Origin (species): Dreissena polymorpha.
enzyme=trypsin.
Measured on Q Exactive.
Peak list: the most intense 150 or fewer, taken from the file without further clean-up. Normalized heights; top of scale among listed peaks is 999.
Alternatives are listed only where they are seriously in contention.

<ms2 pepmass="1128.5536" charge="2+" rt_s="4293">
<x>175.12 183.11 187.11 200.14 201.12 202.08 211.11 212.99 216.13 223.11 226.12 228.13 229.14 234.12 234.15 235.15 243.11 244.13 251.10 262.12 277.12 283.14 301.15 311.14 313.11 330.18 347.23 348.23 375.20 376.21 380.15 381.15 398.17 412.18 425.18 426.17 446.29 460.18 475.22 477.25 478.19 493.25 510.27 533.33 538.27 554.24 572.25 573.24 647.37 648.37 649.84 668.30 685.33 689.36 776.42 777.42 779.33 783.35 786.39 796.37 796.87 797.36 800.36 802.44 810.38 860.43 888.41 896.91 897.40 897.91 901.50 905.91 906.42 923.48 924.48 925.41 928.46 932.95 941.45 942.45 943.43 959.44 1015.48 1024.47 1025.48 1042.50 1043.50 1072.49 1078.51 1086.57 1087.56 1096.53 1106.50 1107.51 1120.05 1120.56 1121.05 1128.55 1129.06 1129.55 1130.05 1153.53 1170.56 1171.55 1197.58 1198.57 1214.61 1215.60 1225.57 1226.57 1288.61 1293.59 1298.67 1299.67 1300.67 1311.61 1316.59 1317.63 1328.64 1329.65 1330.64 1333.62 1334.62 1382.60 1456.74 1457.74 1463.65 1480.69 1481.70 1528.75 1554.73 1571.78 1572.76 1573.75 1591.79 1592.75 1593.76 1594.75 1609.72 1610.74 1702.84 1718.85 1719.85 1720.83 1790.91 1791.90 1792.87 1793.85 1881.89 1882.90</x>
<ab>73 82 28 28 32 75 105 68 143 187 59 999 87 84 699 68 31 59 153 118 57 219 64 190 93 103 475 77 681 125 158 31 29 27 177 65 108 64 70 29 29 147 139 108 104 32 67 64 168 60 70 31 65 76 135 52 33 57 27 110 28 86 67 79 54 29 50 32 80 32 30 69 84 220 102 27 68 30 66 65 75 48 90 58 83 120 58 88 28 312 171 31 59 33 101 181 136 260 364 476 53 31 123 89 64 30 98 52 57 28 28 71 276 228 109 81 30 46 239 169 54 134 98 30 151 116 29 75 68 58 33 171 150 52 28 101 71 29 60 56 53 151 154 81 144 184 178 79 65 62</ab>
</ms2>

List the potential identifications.
INFYFDKNQYFENSVISK
How sure: high

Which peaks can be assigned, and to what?
y2 +SK = 234.15 | y3 +I = 347.23 | y4 +V = 446.29 | y5 +S = 533.33 | y6 +N = 647.37 | y7 +E = 776.42 | y8 +F = 923.48 | y10 +QY = 1214.61 | y11 +N = 1328.64 | y12 +K = 1456.74 | y13 +D = 1571.78 | y13^2 = 786.39 | y14 +F = 1718.85 | y15 +Y = 1881.89 | y15^2 = 941.45 | b2 +IN = 228.13 | b3 +F = 375.20 | b4 +Y = 538.27 | b5 +F = 685.33 | b6 +D = 800.36 | b7 +K = 928.46 | b8 +N = 1042.50 | b9 +Q = 1170.56 | b10 +Y = 1333.62 | b11 +F = 1480.69 | b12 +E = 1609.72 | b14^2 +NS = 905.91 | y2-H2O = 216.13 | y10-NH3 = 1197.58 | y11-NH3 = 1311.61 | y13-NH3 = 1554.73 | y15-NH3^2 = 932.95 | b2-NH3 = 211.11 | b5-NH3 = 668.30 | b8-NH3 = 1025.48 | b9-NH3 = 1153.53 | b10-NH3 = 1316.59 | b11-NH3 = 1463.65 | b12-H2O^2 = 796.37 | b14-H2O^2 = 896.91 | b14-NH3^2 = 897.40 | a2 = 200.14 | a4 = 510.27 | precursor-NH3^2 = 1120.05 | precursor^2 = 1128.55 | internal-IS-H2O = 183.11 | internal-SV = 187.11 | internal-IS = 201.12 | internal-NS = 202.08 | internal-NF-CO = 234.12 | internal-NQ = 243.11 | internal-DK = 244.13 | internal-NF = 262.12 | internal-FE = 277.12 | internal-FY-CO = 283.14 | internal-NSV = 301.15 | internal-FY = 311.14 | internal-NFY = 425.18 | internal-FENS = 478.19 | internal-NFYF = 572.25 | b2+i = 229.14 | y2+i = 235.15 | y3+i = 348.23 | b3+i = 376.21 | y6+i = 648.37 | y7+i = 777.42 | b12-H2O^2+i = 796.87 | y8+i = 924.48 | b8+i = 1043.50 | precursor-NH3^2+i = 1120.56 | y10-NH3+i = 1198.57 | y10+i = 1215.60 | y11+i = 1329.65 | b10+i = 1334.62 | y12+i = 1457.74 | b11+i = 1481.70 | b12+i = 1610.74 | y14+i = 1719.85 | y15+i = 1882.90

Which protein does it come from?
SET protein (DPMN_149812, A0A9D4FEH6), residues 99 to 116.

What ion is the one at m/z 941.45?
Assignment for m/z 941.45: y15^2, i.e. the last 15 residues (YFDKNQYFENSVISK), charge 2+.

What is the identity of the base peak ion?
The peak at m/z 228.13 is the ion b2, which here means the first 2 residues (IN), charge 1+.

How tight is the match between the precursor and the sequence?
With a calculated m/z of 1128.5522, the error comes to +1.2 ppm.